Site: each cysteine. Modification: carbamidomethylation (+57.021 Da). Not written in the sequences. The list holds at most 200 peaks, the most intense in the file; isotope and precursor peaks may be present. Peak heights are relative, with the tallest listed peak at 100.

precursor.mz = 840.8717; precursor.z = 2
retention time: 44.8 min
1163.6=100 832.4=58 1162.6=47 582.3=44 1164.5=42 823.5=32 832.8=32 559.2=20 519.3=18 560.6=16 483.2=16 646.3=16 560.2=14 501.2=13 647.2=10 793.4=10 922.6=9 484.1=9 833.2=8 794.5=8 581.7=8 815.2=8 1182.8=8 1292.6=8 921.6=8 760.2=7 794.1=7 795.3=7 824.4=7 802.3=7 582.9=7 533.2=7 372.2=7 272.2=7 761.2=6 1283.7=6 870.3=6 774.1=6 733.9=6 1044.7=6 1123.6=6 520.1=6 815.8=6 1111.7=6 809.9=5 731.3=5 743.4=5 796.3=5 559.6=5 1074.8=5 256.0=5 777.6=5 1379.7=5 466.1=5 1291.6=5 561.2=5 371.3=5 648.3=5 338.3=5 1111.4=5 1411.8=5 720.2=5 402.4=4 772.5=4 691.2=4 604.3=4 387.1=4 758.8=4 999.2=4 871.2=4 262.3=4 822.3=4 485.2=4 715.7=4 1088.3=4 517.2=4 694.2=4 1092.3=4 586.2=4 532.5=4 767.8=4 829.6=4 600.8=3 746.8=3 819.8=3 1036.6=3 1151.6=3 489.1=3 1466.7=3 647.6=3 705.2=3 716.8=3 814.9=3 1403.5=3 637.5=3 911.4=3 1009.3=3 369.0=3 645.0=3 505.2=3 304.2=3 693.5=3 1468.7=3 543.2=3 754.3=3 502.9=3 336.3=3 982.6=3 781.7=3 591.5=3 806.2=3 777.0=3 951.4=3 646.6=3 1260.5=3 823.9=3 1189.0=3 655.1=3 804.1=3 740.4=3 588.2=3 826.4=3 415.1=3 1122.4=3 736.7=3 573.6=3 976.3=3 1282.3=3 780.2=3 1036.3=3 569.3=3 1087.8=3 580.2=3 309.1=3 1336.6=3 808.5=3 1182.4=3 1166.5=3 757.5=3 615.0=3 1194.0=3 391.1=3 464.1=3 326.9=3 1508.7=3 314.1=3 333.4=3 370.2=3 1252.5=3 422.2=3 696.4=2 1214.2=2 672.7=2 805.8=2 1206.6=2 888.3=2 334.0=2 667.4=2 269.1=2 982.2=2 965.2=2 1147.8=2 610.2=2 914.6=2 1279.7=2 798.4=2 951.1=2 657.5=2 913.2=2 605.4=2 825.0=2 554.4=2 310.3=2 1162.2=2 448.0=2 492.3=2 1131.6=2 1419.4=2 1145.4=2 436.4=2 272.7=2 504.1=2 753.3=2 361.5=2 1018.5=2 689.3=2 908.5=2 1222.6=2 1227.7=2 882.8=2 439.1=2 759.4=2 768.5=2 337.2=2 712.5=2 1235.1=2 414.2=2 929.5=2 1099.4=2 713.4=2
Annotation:
| m/z | ion |
|---|---|
| 1162.6 | y11 |
| 832.8 | parent-NH3++ |
| 559.2 | y5 |
| 519.3 | b5 |
| 646.3 | y6 |
| 501.2 | b5-H2O |
| 793.4 | y7 |
| 372.2 | b4-H2O |
| 520.1 | b5 13C |
| 1291.6 | y12 |
| 588.2 | a6 |
| 888.3 | b9 |
Best candidate: QSSSEPGSQFSPEASR, 0.99
Error: -5.9 ppm | Share of listed intensity explained: 15% | Bonds covered: 5 of 15 | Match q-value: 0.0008 | Protein: PDZ domain-containing protein (AB1Y20_016036, A0AB34K2R7) | Residues: 697-712 | Protein's organism: Prymnesium parvum | Order taken from the database: Q1-S4, P6-Q9, P12-R16

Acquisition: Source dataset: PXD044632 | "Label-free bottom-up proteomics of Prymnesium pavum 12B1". The sample material stems from Prymnesium parvum. Recorded for this sample: strain: 12B1; material: lyophilized cell pellet; extract: tryptic peptides (urea/SDS lysate). Proteolytic enzyme: trypsin. How were the spectra acquired? On Orbitrap Fusion, using CID. The fragment scans are low resolution (about ±0.5 m/z).